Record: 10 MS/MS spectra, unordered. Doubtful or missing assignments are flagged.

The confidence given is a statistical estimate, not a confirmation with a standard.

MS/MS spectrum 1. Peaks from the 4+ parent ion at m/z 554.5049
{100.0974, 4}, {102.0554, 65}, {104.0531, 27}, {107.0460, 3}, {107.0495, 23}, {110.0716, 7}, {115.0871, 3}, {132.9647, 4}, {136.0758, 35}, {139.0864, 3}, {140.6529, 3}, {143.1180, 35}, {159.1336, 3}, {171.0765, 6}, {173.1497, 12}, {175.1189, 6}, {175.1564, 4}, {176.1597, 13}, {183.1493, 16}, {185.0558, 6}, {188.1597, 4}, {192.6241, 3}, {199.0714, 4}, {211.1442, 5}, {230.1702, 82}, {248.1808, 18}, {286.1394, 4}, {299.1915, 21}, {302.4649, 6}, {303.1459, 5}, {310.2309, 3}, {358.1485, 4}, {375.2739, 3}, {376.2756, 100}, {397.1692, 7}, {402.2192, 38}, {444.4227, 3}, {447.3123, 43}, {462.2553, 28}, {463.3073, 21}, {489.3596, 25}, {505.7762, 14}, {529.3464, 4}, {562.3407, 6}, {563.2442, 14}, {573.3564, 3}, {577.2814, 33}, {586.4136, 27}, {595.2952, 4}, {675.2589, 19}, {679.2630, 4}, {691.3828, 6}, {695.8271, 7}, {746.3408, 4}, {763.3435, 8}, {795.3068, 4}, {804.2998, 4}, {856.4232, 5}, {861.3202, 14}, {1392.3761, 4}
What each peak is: 376.2756 is y1; 447.3123 is y2; 562.3407 is y3; 691.3828 is y4; 505.7762 is y6++; 397.1692 is b1; 675.2589 is b3; 804.2998 is b4; 861.3202 is b5; 462.2553 is b2-H3PO4; 577.2814 is b3-H3PO4; 763.3435 is b5-H3PO4; 286.1394 is internal GLD; 102.0554 is imm(E); 136.0758 is imm(Y); 230.1702 is whole tag
Putative IDs: {"[+229.1629]-S[+79.9663]YDEGLDDYREDAK[+229.1629] selected as M+1": "99%"}
Calculated mass: 2212.9931 Da
Measured neutral mass: 2213.990 Da (M+1 peak)

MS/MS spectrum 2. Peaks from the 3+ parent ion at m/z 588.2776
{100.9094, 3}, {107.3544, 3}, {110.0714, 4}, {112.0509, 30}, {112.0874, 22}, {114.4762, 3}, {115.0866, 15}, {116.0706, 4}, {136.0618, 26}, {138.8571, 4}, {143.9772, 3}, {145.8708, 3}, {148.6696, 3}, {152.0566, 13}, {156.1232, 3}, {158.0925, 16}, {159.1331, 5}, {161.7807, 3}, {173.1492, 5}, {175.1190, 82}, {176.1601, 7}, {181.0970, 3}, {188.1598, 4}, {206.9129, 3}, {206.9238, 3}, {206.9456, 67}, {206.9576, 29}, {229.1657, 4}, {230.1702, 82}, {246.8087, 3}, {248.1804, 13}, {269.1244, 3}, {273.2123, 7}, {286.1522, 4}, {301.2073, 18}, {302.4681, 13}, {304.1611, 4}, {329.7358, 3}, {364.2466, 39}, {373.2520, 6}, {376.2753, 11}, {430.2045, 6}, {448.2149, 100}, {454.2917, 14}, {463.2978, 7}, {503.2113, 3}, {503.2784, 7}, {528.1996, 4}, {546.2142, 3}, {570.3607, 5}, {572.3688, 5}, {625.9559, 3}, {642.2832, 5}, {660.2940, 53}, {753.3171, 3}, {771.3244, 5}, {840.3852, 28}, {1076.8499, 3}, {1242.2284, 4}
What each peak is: 175.1190 is y1; 304.1611 is y2; 448.2149 is y4; 660.2940 is y6; 301.2073 is b1; 329.7358 is b2++; 158.0925 is y1-NH3; 286.1522 is y2-H2O; 430.2045 is y4-H2O; 546.2142 is y5-NH3; 642.2832 is y6-H2O; 840.3852 is y8-H3PO4; 364.2466 is b3-H3PO4++; 503.2784 is b5-H3PO4++; 273.2123 is a1; 112.0874 is imm(R-NH3); 230.1702 is whole tag
Putative IDs: {"[+229.1629]-AK[+229.1629]S[+79.9663]PT[+79.9663]PDGSER": "99%"}
Calculated mass: 1761.8105 Da
Error: +0.2 ppm
Measured neutral mass: 1761.811 Da

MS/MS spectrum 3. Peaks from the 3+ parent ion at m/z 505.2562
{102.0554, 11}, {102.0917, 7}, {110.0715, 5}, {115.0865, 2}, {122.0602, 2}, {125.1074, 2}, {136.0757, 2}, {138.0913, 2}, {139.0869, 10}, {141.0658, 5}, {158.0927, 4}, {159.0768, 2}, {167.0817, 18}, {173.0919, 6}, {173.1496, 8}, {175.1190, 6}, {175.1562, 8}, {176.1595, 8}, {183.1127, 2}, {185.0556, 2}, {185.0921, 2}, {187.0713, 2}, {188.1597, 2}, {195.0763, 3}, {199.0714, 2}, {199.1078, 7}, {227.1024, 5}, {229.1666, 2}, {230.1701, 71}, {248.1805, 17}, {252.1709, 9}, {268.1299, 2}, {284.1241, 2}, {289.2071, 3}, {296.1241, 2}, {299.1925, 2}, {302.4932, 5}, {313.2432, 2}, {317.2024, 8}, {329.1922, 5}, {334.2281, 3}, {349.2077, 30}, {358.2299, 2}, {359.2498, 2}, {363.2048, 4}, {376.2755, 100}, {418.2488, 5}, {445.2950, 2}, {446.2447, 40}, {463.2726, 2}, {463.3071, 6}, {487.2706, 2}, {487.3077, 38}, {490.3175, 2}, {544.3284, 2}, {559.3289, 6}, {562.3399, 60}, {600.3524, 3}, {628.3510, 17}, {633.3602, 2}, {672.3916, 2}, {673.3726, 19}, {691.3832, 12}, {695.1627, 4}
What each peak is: 376.2755 is y1; 562.3399 is y3; 691.3832 is y4; 317.2024 is b1; 446.2447 is b2; 559.3289 is b3; 359.2498 is y1-NH3; 487.3077 is y2-H2O; 544.3284 is y3-H2O; 673.3726 is y4-H2O; 628.3510 is b4-H3PO4; 289.2071 is a1; 418.2488 is a2; 159.0768 is internal EG-CO; 187.0713 is internal EG; 199.1078 is internal PE-CO; 227.1024 is internal PE; 284.1241 is internal PEG; 102.0554 is imm(E); 230.1701 is whole tag
Putative IDs: {"[+229.1629]-SEIS[+79.9663]PEGEK[+229.1629]": "99%"}
Calculated mass: 1512.7479 Da
Error: -0.7 ppm
Measured neutral mass: 1512.747 Da

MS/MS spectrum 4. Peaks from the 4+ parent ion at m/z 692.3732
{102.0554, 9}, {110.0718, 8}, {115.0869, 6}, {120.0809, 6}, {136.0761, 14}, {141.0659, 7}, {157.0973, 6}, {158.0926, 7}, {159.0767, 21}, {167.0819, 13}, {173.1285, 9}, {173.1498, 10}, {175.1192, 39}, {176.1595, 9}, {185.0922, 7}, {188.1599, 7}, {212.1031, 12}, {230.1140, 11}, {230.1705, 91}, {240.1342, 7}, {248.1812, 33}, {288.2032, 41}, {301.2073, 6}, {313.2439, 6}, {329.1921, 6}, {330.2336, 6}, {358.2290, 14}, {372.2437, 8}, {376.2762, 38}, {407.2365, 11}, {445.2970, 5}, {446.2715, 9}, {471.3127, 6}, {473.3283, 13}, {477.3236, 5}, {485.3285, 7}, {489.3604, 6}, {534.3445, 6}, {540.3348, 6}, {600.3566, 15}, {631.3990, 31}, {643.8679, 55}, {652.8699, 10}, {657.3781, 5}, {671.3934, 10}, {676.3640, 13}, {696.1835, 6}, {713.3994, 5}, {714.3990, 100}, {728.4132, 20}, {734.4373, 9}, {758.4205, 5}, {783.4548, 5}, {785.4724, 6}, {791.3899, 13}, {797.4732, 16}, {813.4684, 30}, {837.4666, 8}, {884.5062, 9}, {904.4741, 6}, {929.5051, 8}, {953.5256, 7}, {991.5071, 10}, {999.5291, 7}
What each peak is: nothing assigned
Putative IDs: unknown
Measured neutral mass: 2765.464 Da

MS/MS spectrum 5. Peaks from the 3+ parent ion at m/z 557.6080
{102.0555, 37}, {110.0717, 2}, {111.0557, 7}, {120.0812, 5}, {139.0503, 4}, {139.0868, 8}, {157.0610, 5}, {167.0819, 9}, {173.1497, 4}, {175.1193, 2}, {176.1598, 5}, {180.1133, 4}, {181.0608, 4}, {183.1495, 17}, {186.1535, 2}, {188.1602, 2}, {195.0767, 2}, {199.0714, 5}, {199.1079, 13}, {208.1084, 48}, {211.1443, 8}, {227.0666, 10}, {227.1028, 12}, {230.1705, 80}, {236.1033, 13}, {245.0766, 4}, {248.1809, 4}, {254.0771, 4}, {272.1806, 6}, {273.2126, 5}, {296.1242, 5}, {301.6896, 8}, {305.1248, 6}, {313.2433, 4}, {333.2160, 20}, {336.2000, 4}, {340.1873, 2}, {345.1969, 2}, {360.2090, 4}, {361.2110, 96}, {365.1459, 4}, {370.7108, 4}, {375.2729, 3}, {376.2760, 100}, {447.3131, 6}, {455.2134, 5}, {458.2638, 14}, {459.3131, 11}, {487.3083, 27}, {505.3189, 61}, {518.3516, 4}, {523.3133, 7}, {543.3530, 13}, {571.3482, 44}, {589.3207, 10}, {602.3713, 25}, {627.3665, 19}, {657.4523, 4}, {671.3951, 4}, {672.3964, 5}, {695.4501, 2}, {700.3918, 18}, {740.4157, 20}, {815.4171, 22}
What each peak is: 376.2760 is y1; 505.3189 is y2; 602.3713 is y3; 301.6896 is y3++; 361.2110 is b1; 458.2638 is b2; 571.3482 is b3; 700.3918 is b4; 815.4171 is b5; 487.3083 is y2-H2O; 671.3951 is y4-H3PO4; 336.2000 is y4-H3PO4++; 333.2160 is a1; 543.3530 is a3; 672.3964 is a4; 183.1495 is internal PI-CO; 199.1079 is internal PE-CO; 211.1443 is internal PI; 227.0666 is internal ED-H2O; 227.1028 is internal PE; 245.0766 is internal ED; 340.1873 is internal PIE; 455.2134 is internal PIED; 102.0555 is imm(E); 230.1705 is whole tag
Putative IDs: {"[+229.1629]-MPIEDSS[+79.9663]PEK[+229.1629]": "90%", "[+229.1629]-MPIEDS[+79.9663]SPEK[+229.1629]": "10%"}
The doubt is over which residue is modified.
Calculated mass: 1669.8040 Da
Error: -1.1 ppm
Measured neutral mass: 1669.802 Da

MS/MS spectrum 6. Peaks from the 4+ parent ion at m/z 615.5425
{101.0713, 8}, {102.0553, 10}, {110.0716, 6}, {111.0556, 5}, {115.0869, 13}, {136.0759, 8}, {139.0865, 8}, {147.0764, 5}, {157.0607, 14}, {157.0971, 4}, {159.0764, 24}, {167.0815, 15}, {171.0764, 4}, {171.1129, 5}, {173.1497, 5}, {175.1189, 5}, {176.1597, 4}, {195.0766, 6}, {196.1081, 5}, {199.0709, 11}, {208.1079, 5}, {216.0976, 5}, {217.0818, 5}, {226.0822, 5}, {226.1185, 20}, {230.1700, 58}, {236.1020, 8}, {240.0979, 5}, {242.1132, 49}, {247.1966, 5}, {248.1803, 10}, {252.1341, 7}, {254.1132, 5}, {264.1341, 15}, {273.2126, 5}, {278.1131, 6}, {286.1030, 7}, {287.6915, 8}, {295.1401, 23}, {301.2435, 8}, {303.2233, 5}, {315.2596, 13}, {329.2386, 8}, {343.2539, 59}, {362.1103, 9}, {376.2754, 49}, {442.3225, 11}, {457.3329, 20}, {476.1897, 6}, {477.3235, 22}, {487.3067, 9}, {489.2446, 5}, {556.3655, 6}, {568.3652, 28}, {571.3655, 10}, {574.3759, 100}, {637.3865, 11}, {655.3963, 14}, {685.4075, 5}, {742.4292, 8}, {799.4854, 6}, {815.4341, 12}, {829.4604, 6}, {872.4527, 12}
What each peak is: 376.2754 is y1; 477.3235 is y2; 574.3759 is y3; 287.6915 is y3++; 799.4854 is y5; 343.2539 is b1; 568.3652 is b3; 655.3963 is b4; 742.4292 is b5; 829.4604 is b6; 556.3655 is y3-H2O; 685.4075 is y4-NH3; 637.3865 is b4-H2O; 315.2596 is a1; 362.1103 is internal S[+79.9663]PP; 101.0713 is imm(Q); 102.0553 is imm(E); 230.1700 is whole tag
Putative IDs: {"[+229.1629]-LPQSSSSESS[+79.9663]PPS[+79.9663]PQPTK[+229.1629]": "35%", "[+229.1629]-LPQSSSSES[+79.9663]S[+79.9663]PPSPQPTK[+229.1629]": "15%", "[+229.1629]-LPQSSSS[+79.9663]ESS[+79.9663]PPSPQPTK[+229.1629]": "15%", "[+229.1629]-LPQSSSSES[+79.9663]SPPS[+79.9663]PQPTK[+229.1629]": "10%", "none of these": "25%"}
The doubt is over which residue is modified.
Measured neutral mass: 2458.141 Da

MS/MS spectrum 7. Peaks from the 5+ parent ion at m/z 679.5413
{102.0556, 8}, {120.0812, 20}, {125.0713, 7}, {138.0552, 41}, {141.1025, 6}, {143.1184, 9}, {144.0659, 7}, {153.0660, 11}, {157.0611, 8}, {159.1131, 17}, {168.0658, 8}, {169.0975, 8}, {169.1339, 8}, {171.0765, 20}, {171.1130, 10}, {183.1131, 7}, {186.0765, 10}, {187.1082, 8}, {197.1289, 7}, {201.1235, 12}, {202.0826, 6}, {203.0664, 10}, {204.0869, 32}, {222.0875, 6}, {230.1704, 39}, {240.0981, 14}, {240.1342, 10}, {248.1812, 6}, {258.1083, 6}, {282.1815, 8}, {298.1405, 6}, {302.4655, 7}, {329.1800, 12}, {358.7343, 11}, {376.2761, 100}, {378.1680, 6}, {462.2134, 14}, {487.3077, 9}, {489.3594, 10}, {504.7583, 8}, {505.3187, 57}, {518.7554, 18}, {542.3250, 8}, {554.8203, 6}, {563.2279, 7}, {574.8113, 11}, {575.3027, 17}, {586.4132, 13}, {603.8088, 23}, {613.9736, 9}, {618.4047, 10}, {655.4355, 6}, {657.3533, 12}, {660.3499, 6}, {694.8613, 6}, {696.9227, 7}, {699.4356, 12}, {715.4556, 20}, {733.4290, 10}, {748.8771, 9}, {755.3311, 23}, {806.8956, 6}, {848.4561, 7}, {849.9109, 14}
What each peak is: nothing assigned
Putative IDs: unassigned
Measured neutral mass: 3392.670 Da

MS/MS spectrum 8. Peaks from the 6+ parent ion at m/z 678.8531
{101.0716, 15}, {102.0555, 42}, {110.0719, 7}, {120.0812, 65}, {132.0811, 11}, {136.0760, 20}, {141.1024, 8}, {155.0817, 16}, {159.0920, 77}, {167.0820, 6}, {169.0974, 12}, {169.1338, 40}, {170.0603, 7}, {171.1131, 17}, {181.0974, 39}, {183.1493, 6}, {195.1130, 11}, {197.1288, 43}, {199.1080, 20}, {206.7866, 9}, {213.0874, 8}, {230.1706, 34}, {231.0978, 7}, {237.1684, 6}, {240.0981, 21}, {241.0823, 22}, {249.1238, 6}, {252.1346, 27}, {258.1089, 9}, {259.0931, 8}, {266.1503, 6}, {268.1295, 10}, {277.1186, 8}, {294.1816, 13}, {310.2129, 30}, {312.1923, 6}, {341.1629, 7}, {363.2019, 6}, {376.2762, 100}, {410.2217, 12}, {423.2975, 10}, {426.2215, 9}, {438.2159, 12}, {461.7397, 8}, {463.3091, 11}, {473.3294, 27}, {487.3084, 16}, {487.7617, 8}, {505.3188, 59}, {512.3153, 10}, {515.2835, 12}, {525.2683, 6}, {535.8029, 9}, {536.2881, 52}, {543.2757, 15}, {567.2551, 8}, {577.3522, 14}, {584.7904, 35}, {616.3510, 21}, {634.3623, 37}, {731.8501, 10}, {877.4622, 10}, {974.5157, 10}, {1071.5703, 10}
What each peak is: nothing assigned
Putative IDs: no reliable match
Measured neutral mass: 4067.075 Da

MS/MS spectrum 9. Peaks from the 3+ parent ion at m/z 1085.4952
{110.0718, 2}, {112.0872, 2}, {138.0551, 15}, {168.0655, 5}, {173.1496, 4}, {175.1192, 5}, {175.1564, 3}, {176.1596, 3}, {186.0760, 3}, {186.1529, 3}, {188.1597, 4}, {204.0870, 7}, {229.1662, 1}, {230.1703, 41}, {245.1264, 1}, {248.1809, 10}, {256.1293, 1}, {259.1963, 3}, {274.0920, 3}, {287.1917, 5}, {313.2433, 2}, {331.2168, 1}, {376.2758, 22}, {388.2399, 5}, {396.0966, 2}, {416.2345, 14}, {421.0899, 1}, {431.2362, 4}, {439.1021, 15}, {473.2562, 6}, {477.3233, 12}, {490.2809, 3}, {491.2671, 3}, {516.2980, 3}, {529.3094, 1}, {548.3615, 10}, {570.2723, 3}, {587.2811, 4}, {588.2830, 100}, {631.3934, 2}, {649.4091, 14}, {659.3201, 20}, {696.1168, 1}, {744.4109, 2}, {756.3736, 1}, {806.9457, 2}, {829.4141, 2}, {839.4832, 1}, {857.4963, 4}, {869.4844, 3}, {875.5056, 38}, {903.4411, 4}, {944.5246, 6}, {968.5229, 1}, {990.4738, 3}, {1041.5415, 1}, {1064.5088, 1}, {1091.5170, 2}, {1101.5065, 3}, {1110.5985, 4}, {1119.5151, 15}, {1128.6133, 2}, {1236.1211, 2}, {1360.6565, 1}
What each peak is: nothing assigned
Putative IDs: no peptide assigned
Measured neutral mass: 3253.464 Da

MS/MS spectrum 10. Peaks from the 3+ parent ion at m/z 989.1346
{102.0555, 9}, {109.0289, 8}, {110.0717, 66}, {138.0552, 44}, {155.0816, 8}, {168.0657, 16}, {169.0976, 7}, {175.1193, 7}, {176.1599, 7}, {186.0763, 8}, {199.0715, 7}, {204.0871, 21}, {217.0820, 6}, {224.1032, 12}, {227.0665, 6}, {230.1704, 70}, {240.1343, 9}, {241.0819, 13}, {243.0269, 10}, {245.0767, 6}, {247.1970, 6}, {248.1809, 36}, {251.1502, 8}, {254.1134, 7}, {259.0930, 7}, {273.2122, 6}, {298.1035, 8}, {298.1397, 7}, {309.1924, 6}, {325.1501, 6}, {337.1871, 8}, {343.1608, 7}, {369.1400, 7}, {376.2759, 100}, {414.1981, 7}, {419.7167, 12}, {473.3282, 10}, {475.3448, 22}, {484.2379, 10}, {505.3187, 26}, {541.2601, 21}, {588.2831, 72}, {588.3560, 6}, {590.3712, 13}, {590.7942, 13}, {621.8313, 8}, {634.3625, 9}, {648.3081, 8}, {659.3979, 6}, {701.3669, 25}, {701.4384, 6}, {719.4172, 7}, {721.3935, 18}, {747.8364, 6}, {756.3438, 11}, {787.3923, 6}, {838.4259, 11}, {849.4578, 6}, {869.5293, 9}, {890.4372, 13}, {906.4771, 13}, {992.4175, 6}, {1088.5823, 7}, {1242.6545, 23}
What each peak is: 376.2759 is y1; 505.3187 is y2; 634.3625 is y3; 721.3935 is y4; 849.4578 is y5; 906.4771 is y6; 588.2831 is b4; 701.3669 is b5; 838.4259 is b6; 419.7167 is b6++; 484.2379 is b7++; 541.2601 is b8++; 590.7942 is b9++; 648.3081 is b10++; 756.3438 is b12++; 1088.5823 is y8-H3PO4; 1242.6545 is y10-H3PO4; 621.8313 is y10-H3PO4++; 747.8364 is b12-NH3++; 155.0816 is internal PG; 199.0715 is internal DT-H2O; 217.0820 is internal DT; 241.0819 is internal EE-H2O; 251.1502 is internal IH; 259.0930 is internal EE; 325.1501 is internal ENV-H2O; 343.1608 is internal ENV; 102.0555 is imm(E); 110.0717 is imm(H); 230.1704 is whole tag
Putative IDs: {"[+229.1629]-GEGDIHENVDTDLPGS[+79.9663]LGQSEEK[+229.1629] selected as M+1": "99%"}
Calculated mass: 2963.3803 Da
Measured neutral mass: 2964.382 Da (M+1 peak)

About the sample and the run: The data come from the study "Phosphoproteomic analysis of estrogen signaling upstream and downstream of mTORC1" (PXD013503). The sample was taken from Homo sapiens. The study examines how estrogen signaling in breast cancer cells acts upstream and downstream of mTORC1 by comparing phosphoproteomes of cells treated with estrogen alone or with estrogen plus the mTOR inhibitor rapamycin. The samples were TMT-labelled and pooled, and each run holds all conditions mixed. Acquisition was done on Q Exactive.